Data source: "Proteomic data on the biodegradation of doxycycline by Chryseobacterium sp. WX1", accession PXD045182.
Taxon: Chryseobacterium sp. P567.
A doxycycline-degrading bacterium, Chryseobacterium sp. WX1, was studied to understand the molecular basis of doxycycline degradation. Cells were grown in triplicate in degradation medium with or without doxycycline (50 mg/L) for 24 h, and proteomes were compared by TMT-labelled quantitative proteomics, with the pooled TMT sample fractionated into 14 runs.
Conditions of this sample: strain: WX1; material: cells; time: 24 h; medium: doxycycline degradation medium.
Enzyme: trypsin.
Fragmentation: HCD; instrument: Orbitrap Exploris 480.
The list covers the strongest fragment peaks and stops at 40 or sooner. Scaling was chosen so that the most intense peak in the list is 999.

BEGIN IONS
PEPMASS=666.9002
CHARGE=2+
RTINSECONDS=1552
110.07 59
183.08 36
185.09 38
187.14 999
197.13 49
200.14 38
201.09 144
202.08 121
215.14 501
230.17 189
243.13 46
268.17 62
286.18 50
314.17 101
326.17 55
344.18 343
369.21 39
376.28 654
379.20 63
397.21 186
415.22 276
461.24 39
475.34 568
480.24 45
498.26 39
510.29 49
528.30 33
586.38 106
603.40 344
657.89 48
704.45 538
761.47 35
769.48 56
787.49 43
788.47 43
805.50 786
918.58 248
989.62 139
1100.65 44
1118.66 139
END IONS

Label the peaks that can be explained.
y1 +K(+229.16) 376.28, y2 +V 475.34, y3 +Q 603.40, y4 +T 704.45, y5 +T 805.50, y6 +L 918.58, y7 +A 989.62, y8 +E 1118.66, b2 +TI 215.14, b3 +E 344.18, b4 +A 415.22, b5 +L 528.30, y3-NH3 586.38, y5-H2O 787.49, y5-NH3 788.47, y8-H2O 1100.65, b2-H2O 197.13, b3-H2O 326.17, b4-H2O 397.21, b5-H2O 510.29, a2 187.14, prec-H2O++ 657.89, int. EA-H2O 183.08, int. EA 201.09, int. IE 243.13, int. ALT-H2O 268.17, int. ALT 286.18, int. IEA 314.17, whole tag 230.17

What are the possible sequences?
TIEALTTQVK(+229.16)
Estimated confidence: very strong, 99%
Could also be: none in contention

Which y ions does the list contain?
y1, y2, y3, y4, y5, y6, y7 and y8.

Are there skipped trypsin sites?
None were missed.

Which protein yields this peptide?
Zinc metalloprotease (rseP, A0A411DPE6, Chryseobacterium indologenes), residues 368 to 377.